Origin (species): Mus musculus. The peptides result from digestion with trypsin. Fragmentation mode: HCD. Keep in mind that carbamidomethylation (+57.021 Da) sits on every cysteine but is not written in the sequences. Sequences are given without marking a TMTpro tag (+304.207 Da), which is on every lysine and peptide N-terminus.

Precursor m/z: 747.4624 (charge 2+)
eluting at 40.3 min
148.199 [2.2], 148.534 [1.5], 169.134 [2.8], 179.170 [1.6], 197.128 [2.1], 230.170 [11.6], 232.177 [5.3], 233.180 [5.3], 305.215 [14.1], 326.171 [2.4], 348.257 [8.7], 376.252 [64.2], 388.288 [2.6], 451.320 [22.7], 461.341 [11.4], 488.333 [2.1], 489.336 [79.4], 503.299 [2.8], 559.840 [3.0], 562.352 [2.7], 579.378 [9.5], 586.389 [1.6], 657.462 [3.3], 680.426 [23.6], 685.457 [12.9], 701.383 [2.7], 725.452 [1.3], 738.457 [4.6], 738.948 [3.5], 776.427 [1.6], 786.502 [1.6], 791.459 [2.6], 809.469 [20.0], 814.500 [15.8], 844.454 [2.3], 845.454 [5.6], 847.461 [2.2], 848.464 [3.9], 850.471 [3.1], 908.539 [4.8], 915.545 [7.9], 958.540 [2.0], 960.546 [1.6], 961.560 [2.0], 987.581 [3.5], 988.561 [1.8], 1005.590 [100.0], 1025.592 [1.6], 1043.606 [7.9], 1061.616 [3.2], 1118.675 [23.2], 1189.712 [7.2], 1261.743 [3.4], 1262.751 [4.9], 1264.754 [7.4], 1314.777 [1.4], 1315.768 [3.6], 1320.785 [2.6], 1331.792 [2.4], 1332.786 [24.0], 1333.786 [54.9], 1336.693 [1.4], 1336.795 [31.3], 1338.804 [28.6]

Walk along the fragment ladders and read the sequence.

The precursor m/z of 747.4624 at charge 2+ translates to a neutral mass of 1492.910 Da.

y series read C-terminus first; origin at water plus a proton (19.018):
y1 451.320: +432.302 = K(+304.21)
y2 579.378: +128.058 = Q
y3 680.426: +101.048 = T
y4 809.469: +129.043 = E
y5 908.539: +99.070 = V
y6 1005.590: +97.051 = P
y7 1118.675: +113.085 = L/I
From: last y ion; to: whole peptide (MH+); difference: 375.24 = A with the terminal +304.21

b series, N-terminal residue first, counted from a proton (1.007):
b1 376.252: +375.245 = A with the terminal +304.21
b2 489.336: +113.084 = L/I
b3 586.389: +97.053 = P
b4 685.457: +99.068 = V
b5 814.500: +129.043 = E
b6 915.545: +101.045 = T
b7 1043.606: +128.061 = Q
From: last b ion; to: whole peptide (MH+ - H2O); difference: 432.30 = K(+304.21)

The peptide in the match is ALPVETQK, at 1492.911 Da by calculation. The ladders do not distinguish L from I.

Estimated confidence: very strong
Marked peaks: 169.134 internal PV-CO; 197.128 internal PV; 305.215 whole tag; 326.171 internal PVE; 348.257 a1+; 376.252 b1+; 451.320 y1+; 461.341 a2+; 489.336 b2+; 503.299 y6++; 559.840 y7++; 562.352 y2-NH3+; 579.378 y2+; 586.389 b3+; 657.462 a4+; 680.426 y3+; 685.457 b4+; 738.457 precursor-H2O++; 738.948 precursor-NH3++; 786.502 a5+; 791.459 y4-H2O+; 809.469 y4+; 814.500 b5+; 908.539 y5+; 915.545 b6+; 987.581 y6-H2O+; 988.561 y6-NH3+; 1005.590 y6+; 1025.592 b7-H2O+; 1043.606 b7+; 1118.675 y7+